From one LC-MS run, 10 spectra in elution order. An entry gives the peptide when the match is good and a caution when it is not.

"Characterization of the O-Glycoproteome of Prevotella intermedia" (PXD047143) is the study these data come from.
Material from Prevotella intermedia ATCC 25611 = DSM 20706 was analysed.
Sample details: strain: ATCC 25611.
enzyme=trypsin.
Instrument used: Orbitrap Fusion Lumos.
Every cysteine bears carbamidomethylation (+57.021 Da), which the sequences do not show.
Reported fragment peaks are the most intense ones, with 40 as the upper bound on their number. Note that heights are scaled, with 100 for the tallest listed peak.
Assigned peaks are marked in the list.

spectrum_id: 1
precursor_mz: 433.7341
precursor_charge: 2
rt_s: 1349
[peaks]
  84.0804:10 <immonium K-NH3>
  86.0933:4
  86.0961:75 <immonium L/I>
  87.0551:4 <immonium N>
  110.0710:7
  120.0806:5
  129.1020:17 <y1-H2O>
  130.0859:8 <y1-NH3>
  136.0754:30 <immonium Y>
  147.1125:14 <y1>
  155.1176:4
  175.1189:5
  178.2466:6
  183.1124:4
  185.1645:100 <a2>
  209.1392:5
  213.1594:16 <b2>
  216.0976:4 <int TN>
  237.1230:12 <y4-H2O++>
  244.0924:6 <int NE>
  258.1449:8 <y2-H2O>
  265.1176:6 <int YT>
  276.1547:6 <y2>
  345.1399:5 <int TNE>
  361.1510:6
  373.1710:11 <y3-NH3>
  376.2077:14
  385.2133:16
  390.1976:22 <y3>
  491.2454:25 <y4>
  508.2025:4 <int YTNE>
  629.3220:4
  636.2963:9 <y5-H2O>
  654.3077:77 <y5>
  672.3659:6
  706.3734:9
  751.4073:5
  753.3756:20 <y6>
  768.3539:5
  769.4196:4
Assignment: LVYTNEK
Probability: 99%
Mods: none; Chemical formula: C39H63N9O13; Precursor mass error: -1.0 ppm

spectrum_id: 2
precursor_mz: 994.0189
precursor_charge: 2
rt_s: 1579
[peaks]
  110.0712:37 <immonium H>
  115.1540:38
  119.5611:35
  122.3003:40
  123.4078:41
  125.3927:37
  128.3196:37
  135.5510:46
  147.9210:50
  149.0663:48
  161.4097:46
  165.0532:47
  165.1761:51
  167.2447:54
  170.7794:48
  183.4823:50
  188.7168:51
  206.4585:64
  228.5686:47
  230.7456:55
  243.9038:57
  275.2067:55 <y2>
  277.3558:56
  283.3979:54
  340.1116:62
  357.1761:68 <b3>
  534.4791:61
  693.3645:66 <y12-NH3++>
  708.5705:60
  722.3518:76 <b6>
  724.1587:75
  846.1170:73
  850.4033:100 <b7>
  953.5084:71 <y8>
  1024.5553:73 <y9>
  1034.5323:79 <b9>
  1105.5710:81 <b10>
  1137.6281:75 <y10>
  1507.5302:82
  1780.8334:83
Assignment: LENIDHQIAALHNQDKK
Probability: 90%
Mods: none; Chemical formula: C85H139N27O28; Precursor mass error: -2.5 ppm

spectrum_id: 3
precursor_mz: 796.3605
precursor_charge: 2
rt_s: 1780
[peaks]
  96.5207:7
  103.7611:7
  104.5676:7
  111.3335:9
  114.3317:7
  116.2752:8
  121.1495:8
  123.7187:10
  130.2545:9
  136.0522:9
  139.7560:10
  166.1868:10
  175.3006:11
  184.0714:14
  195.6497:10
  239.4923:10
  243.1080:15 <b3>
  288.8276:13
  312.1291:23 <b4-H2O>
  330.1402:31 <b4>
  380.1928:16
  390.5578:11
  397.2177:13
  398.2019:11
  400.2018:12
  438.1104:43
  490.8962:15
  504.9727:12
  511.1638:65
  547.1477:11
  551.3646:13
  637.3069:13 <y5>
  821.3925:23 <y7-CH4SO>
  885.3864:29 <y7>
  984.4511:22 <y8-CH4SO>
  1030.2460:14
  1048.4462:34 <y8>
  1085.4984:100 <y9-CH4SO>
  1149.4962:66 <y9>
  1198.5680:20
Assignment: AGNSITYTM[Oxidation]SNFNR
Probability: 90%
Mods: oxidation on M9; Chemical formula: C66H102N20O24S; Precursor mass error: -2.0 ppm

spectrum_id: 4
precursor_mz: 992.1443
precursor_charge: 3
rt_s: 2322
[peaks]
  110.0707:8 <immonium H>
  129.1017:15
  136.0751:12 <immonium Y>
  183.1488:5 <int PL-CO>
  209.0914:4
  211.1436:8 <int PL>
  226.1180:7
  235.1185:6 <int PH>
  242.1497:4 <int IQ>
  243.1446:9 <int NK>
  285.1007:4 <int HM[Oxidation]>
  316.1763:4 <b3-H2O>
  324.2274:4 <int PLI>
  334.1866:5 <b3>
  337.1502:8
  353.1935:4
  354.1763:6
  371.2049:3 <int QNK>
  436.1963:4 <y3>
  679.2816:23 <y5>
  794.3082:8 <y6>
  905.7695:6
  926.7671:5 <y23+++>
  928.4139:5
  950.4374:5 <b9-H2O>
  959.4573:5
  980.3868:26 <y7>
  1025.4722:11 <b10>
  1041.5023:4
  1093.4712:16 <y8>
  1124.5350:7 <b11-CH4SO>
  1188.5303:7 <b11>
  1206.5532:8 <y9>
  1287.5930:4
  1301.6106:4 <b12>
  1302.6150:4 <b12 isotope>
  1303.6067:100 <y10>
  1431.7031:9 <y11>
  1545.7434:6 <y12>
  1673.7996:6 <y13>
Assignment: VPHM[Oxidation]DATSIGYIQNKPLIWDNECTR
Probability: 99%
Mods: oxidation on M4; Chemical formula: C129H200N36O41S2; Precursor mass error: -0.1 ppm

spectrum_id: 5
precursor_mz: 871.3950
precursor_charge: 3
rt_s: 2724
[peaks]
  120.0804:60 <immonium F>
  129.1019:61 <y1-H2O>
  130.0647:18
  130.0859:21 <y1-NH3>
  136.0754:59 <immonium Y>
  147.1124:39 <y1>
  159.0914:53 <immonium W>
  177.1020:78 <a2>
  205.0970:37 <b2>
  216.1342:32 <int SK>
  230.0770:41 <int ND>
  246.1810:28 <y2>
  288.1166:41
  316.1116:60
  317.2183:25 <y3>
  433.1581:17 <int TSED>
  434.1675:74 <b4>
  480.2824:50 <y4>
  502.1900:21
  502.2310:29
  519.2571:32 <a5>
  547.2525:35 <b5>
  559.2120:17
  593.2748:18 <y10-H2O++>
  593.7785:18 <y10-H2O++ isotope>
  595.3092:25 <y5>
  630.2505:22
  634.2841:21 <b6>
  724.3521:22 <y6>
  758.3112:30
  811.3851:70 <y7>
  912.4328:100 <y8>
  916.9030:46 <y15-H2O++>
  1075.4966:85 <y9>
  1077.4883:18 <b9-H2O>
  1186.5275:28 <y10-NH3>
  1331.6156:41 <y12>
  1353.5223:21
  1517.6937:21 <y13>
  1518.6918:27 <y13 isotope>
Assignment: GFNDISKWM[Oxidation]WGAQYTSEDYAVK
Probability: 99%
Mods: oxidation on M9; Chemical formula: C119H166N28O37S; Precursor mass error: -2.2 ppm

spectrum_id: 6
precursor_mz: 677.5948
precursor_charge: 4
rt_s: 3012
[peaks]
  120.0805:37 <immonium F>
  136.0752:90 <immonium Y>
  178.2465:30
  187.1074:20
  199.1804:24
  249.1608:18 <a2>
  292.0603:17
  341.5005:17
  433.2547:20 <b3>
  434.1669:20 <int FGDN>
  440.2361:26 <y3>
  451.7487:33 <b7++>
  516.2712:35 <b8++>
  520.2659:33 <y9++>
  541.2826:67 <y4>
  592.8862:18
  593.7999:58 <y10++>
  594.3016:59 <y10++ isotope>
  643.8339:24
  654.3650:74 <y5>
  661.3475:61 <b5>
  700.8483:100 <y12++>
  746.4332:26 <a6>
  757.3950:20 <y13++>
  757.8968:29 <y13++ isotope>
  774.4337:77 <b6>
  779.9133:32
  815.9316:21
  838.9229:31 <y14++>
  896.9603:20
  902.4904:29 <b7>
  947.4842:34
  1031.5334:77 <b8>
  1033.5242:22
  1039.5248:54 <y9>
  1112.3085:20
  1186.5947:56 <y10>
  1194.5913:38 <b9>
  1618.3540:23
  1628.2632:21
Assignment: YLRPMIQEYLDVFGDNVITHQR
Probability: 99%
Mods: none; Chemical formula: C122H187N33O35S; Precursor mass error: -3.2 ppm

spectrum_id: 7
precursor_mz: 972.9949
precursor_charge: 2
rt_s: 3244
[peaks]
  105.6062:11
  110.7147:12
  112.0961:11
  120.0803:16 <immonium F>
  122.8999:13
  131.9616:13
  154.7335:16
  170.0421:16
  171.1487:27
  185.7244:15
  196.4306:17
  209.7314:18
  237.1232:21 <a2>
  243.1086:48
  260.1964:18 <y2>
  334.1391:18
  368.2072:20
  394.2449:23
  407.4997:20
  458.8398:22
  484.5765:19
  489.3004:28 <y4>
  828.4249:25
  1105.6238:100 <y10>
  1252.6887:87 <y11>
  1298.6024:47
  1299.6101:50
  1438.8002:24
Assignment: TYNQWFPSLTFATQIK
Probability: 90%
Mods: none; Chemical formula: C93H133N21O25; Precursor mass error: -1.5 ppm

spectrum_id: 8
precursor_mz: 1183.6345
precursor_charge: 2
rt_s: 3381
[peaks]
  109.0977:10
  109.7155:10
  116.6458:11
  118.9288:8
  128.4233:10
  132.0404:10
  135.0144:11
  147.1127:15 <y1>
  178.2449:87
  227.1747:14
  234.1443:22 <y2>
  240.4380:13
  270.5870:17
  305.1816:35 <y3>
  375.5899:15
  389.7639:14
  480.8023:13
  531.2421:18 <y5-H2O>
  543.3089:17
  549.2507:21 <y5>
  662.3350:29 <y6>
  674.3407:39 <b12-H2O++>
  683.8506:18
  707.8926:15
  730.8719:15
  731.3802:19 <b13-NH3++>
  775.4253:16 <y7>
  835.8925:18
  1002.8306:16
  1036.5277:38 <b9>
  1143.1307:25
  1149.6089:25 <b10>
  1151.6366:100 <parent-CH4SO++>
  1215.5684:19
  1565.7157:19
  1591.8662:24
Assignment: RLYNM[Oxidation]TAGIIESLLLIEDASK
Probability: 45%
Competing matches: RLYNM[Oxidation]TAGIIESLLLLEDASK, 45%
The I/L forms fit the peaks equally well.

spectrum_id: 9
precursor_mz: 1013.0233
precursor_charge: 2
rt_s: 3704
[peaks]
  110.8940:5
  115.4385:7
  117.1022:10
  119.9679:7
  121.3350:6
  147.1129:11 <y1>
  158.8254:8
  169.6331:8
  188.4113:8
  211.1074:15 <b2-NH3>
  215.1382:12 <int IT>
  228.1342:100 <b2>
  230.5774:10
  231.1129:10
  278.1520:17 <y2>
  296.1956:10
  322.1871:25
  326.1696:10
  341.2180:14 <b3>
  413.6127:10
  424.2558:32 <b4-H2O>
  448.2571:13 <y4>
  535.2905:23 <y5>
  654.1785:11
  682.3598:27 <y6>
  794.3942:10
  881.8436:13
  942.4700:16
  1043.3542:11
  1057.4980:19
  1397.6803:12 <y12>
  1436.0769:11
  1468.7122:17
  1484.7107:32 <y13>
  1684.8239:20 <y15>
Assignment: VQITVSEDMVQLFSGIMK
Probability: 99%
Mods: none; Chemical formula: C89H149N21O28S2; Precursor mass error: -0.1 ppm

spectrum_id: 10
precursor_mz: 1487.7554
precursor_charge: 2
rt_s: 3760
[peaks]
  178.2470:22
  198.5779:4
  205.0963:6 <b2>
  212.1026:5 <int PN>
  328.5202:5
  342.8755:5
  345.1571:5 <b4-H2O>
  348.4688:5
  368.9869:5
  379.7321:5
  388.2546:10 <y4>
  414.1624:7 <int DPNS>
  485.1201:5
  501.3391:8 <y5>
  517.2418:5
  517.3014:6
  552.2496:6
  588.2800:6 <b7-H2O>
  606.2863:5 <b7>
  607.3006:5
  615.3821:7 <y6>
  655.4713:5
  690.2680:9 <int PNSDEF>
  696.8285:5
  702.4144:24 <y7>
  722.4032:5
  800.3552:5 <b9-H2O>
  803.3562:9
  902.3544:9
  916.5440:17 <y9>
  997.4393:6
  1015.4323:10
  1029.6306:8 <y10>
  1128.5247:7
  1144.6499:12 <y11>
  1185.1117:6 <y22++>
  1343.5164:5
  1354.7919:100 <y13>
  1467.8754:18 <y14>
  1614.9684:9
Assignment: FGASVGSPDPNSDEFIPIDITISNLGALK
Probability: 90%
Mods: none; Chemical formula: C133H208N32O45; Precursor mass error: -0.3 ppm